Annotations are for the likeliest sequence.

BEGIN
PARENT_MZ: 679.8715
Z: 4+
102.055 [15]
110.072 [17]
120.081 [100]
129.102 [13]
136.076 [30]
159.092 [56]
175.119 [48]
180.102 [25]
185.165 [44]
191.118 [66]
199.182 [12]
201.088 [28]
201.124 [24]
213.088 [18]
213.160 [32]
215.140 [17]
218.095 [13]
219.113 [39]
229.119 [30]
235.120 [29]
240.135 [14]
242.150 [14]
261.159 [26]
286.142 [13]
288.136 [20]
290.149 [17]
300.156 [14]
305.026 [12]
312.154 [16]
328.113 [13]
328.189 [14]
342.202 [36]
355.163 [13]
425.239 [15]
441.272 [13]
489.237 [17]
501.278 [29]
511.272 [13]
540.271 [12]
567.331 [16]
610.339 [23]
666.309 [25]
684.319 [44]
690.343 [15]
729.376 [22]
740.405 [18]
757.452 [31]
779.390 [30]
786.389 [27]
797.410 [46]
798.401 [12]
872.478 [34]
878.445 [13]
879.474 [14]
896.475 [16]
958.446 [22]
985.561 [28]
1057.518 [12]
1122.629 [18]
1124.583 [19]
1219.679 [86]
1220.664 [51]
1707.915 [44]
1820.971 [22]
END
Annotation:
175.119,y(1)
757.452,y(7)
872.478,y(8)
985.561,y(9)
1122.629,y(10)
1219.679,y(11)
610.339,y(11)^2+
740.405,y(13)^2+
1707.915,y(15)
1820.971,y(16)
684.319,b(6)
797.410,b(7)
896.475,b(8)
1124.583,b(10)
342.202,y(6)-NH3^2+
240.135,b(2)-H2O
355.163,b(3)-H2O
666.309,b(6)-H2O
779.390,b(7)-H2O
878.445,b(8)-H2O
1220.664,b(11)-NH3
102.055,a(1)
185.165,int. VL-CO
201.124,int. LD-CO
213.088,int. DP
213.160,int. VL
229.119,int. LD
235.120,int. PH
242.150,int. GLA
312.154,int. PDV
328.113,int. DPD
328.189,int. DVL
425.239,int. PDVL
441.272,int. LVLD
489.237,int. DIIM[Oxidation]
110.072,imm. H
Assignment: EKDPDVLVLDIIM[Oxidation]PHLDGLAVLER
Estimated confidence: 99%
Elemental formula: C121H202N30O38S
Calculated monoisotopic mass: 2715.4517 Da
Intensity explained: 58%
Cleavages seen: 12 of 23
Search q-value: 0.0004
Measured neutral mass: 2715.457 Da

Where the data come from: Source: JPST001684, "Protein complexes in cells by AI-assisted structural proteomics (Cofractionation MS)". Sampled organism(s): Bacillus subtilis subsp. subtilis str. 168. The sample: strain: 168. Digestion of the proteins employed trypsin. Instrument | Q Exactive.